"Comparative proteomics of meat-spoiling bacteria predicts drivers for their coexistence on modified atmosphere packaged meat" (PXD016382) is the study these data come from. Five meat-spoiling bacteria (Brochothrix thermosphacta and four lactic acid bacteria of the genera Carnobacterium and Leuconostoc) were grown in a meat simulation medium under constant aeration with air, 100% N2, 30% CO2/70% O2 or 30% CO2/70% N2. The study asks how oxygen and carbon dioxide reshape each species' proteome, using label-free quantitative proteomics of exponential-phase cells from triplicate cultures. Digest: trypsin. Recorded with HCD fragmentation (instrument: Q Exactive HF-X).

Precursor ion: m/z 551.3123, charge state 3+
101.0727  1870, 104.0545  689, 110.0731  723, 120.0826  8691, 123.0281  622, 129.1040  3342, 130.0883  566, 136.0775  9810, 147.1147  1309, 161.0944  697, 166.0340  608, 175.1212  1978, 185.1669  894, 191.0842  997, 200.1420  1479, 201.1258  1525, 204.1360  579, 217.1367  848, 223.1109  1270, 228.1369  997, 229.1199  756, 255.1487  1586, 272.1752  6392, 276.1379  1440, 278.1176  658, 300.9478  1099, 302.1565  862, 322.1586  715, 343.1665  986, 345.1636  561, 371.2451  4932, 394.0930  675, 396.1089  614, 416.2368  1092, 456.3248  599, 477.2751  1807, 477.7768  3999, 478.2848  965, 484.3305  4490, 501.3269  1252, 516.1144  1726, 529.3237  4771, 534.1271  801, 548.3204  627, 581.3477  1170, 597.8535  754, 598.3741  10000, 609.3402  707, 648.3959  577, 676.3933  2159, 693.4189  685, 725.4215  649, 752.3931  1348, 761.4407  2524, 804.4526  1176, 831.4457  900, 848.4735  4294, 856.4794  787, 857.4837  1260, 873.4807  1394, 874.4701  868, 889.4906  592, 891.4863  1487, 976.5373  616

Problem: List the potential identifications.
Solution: KVGMIFQSYNLVPR
ID confidence: 0.99

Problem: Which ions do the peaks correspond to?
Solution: y1 = 175.1212; y2 = 272.1752; y3 = 371.2451; y4 = 484.3305; y5 = 598.3741; y6 = 761.4407; y7 = 848.4735; y8 = 976.5373; b4 = 416.2368; b5 = 529.3237; b6 = 676.3933; b7 = 804.4526; b8 = 891.4863; y2-NH3 = 255.1487; y5-NH3 = 581.3477; y7-NH3 = 831.4457; b8-H2O = 873.4807; a5 = 501.3269; a6 = 648.3959; internal NL-CO = 200.1420; internal NL = 228.1369; internal FQ = 276.1379; internal YN = 278.1176; internal GMI = 302.1565; imm(Q) = 101.0727; imm(M) = 104.0545; imm(F) = 120.0826; imm(Y) = 136.0775

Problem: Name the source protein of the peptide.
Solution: Phosphonate ABC transporter ATP-binding protein (phnC, A0AB35FWB8, Leuconostoc gelidum), residues 80 to 93; the same sequence is also encoded elsewhere (other genes: 1).

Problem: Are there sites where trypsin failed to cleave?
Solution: The chain stayed uncut after K1, which makes 1.

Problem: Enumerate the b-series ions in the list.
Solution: b4, b5, b6, b7 and b8.